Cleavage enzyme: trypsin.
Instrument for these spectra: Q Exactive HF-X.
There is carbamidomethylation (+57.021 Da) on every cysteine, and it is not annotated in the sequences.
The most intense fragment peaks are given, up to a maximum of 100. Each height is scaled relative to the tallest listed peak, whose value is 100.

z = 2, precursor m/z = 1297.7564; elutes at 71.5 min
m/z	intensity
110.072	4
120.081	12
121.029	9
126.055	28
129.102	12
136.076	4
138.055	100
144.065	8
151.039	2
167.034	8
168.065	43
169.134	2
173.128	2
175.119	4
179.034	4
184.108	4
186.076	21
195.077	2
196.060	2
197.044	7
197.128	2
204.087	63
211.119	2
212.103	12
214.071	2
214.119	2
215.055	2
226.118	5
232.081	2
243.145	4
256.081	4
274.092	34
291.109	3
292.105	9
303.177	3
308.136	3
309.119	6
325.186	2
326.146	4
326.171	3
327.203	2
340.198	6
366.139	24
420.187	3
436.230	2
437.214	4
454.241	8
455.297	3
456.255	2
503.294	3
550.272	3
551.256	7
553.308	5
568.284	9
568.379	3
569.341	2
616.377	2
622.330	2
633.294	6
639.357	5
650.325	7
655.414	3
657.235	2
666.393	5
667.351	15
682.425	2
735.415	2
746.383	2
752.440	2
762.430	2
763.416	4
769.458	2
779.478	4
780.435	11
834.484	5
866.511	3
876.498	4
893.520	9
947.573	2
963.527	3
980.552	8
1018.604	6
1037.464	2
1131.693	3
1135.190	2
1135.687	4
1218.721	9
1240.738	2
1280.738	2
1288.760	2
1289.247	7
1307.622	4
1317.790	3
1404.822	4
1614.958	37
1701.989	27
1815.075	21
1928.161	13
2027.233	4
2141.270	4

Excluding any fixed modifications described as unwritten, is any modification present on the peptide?
Nope.

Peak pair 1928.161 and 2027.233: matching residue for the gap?
The observed gap, 99.072, agrees with the residue mass of valine (V), 99.068.

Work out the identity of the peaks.
- 120.081: Imm-F
- 175.119: y1
- 184.108: a2
- 195.077: b2-NH3
- 212.103: b2
- 303.177: y3
- 308.136: b3-H2O
- 309.119: b3-NH3
- 326.146: b3
- 327.203: int(NVI)
- 340.198: int(PNK)
- 436.230: b4-H2O
- 437.214: b4-NH3
- 454.241: b4
- 455.297: int(KNVI)
- 456.255: int(NKNV)
- 503.294: y5
- 550.272: b5-H2O
- 551.256: b5-NH3
- 553.308: int(PNKNV)
- 568.284: b5
- 616.377: y6
- 639.357: a6
- 650.325: b6-NH3
- 666.393: int(PNKNVI)
- 667.351: b6
- 752.440: a7
- 762.430: b7-H2O
- 763.416: b7-NH3
- 780.435: b7
- 834.484: y8
- 876.498: b8-NH3
- 893.520: b8
- 947.573: y9
- 963.527: b9-NH3
- 980.552: b9
- 1018.604: y10
- 1131.693: y11
- 1135.190: y22²⁺
- 1135.687: y22²⁺ M+1
- 1218.721: y12
- 1240.738: y24²⁺
- 1288.760: prec-H2O²⁺
- 1289.247: prec-NH3²⁺
- 1317.790: y13
- 1404.822: y14
- 1614.958: y16
- 1701.989: y17
- 1815.075: y18
- 1928.161: y19
- 2027.233: y20
- 2141.270: y21

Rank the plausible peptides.
#1 NPNKNVILSPLSVSIALAFLSLGAR: 0.99

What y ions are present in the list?
y1, y3, y5, y6, y8, y9, y10, y11, y12, y13, y14, y16, y17, y18, y19, y20, y21, y22 and y24.